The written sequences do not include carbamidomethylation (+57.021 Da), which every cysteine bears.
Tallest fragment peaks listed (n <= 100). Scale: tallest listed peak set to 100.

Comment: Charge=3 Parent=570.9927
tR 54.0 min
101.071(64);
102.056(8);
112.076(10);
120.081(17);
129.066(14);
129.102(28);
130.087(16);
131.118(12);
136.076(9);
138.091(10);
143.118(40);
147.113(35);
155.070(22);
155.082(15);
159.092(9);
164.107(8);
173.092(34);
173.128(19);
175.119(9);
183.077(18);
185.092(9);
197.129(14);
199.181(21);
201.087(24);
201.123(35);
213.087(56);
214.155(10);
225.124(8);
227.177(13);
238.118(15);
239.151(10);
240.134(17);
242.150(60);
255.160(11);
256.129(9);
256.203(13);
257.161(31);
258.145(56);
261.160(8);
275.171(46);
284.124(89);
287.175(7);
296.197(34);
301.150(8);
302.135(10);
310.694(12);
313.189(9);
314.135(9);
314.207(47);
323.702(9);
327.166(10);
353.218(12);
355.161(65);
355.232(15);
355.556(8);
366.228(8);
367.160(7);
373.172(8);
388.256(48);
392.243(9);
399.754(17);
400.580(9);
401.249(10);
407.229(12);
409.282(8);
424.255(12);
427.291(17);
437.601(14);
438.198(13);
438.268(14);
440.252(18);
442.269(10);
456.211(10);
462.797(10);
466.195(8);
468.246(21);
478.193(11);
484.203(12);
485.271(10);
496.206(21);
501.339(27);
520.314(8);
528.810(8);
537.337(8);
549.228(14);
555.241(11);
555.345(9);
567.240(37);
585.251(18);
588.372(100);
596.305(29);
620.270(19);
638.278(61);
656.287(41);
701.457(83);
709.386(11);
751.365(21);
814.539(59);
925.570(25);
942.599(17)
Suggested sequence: EATPDAALQLLSLLQK (prob. 99%)
Mods: none
Elemental formula: C76H131N19O25
Mass error: -0.0 ppm
Intensity explained: 71%
Cleavages seen: 12 of 15
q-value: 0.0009
Identified fragments:
588.372 → y5
284.124 → b3-H2O
701.457 → y6
355.161 → int(PDAA)
101.071 → imm Q
638.278 → b7-H2O
242.150 → int(LQ)
814.539 → y7
213.087 → int(PD)
258.145 → y2-NH3
388.256 → y3
314.207 → int(LLS)
275.171 → y2
656.287 → b7
567.240 → b6-H2O
147.113 → y1
201.123 → int(LS)
296.197 → int(LLS-H2O)
173.092 → a2
257.161 → y2-H2O
596.305 → int(PDAALQ)
129.102 → y1-H2O
501.339 → y4
925.570 → y8-NH3
201.087 → b2
468.246 → int(PDAAL)
496.206 → b5-H2O
751.365 → b8-H2O
199.181 → int(LL-CO)
173.128 → int(LS-CO)
585.251 → b6
183.077 → b2-H2O
942.599 → y8
427.291 → int(LLSL)
130.087 → y1-NH3
355.232 → int(LQL)
227.177 → int(LL)
302.135 → b3
462.797 → y8-H2O++
138.091 → y2++
214.155 → int(LQ-CO)
442.269 → int(QLLS)
185.092 → int(PD-CO)
555.345 → y10-NH3++
313.189 → int(ALQ)
314.135 → int(TPD)
102.056 → a1

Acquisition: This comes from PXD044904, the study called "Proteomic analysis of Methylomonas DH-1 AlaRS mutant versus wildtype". Taxonomy: Methylomonas sp. The sample: strain: DH-1; material: cells; medium: nitrate mineral salts medium with 20% methane. Protease used: trypsin. The spectra come from Q Exactive Plus, and fragmentation was by HCD.